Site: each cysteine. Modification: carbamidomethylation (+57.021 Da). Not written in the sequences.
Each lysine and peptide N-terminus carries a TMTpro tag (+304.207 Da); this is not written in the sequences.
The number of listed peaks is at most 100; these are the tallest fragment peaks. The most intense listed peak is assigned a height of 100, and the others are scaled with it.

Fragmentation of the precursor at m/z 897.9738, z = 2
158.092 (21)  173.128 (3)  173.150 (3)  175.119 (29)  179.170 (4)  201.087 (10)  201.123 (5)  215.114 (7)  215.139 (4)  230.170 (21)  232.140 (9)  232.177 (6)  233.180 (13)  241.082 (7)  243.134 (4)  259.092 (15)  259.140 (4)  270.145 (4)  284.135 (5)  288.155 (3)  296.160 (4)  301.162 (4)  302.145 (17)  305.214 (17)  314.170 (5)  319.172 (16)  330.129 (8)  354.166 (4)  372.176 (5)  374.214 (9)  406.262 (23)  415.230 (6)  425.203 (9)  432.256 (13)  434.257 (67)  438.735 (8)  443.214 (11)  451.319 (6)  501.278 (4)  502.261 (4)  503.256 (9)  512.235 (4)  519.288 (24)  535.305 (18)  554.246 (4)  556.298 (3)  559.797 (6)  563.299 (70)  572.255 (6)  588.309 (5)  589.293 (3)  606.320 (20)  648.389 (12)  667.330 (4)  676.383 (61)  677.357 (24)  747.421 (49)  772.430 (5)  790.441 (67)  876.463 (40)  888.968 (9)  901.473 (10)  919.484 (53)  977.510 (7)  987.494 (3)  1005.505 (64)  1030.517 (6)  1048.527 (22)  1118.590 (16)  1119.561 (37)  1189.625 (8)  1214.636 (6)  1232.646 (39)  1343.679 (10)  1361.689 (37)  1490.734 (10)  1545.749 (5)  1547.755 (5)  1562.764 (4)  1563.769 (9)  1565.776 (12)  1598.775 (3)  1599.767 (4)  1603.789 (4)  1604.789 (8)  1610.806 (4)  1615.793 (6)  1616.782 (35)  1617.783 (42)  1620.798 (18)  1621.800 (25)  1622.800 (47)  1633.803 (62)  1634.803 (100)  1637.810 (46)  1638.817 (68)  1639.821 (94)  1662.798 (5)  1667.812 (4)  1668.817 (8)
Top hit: EELAEELASSLSGR, firm
Calculated monoisotopic mass: 1793.9332 Da
Cleavages seen: 13 of 13
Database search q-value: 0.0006
Source protein: Myosin-11 (Fragments) (Myh11, Q63862)
Location: 1066-1079
Taxon: Rattus norvegicus
Ions assigned: 175.119 [y1], 232.140 [y2], 319.172 [y3], 432.256 [y4], 519.288 [y5], 606.320 [y6], 677.357 [y7], 790.441 [y8], 919.484 [y9], 1048.527 [y10], 1119.561 [y11], 1232.646 [y12], 1361.689 [y13], 434.257 [b1], 563.299 [b2], 676.383 [b3], 747.421 [b4], 876.463 [b5], 1005.505 [b6], 1118.590 [b7], 1189.625 [b8], 158.092 [y1-NH3], 215.114 [y2-NH3], 301.162 [y3-H2O], 302.145 [y3-NH3], 415.230 [y4-NH3], 501.278 [y5-H2O], 502.261 [y5-NH3], 588.309 [y6-H2O], 589.293 [y6-NH3], 772.430 [y8-H2O], 901.473 [y9-H2O], 1030.517 [y10-H2O], 1214.636 [y12-H2O], 1343.679 [y13-H2O], 987.494 [b6-H2O], 406.262 [a1], 535.305 [a2], 648.389 [a3], 977.510 [a6], 888.968 [p-H2O 2+], 173.128 [internal SL-CO], 201.087 [internal AE], 201.123 [internal SL], 215.139 [internal EL-CO], 241.082 [internal EE-H2O], 243.134 [internal EL], 259.092 [internal EE], 270.145 [internal SSL-H2O], 288.155 [internal SSL], 296.160 [internal ELA-H2O], 314.170 [internal ELA], 330.129 [internal AEE], 354.166 [internal EEL-H2O], 372.176 [internal EEL], 443.214 [internal ELAE], 305.214 [cleaved tag]

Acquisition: Sample origin: Rattus norvegicus. Conditions of this sample: material: whole brain. Digestion: trypsin. Precursors were fragmented using HCD; instrument: Orbitrap Fusion.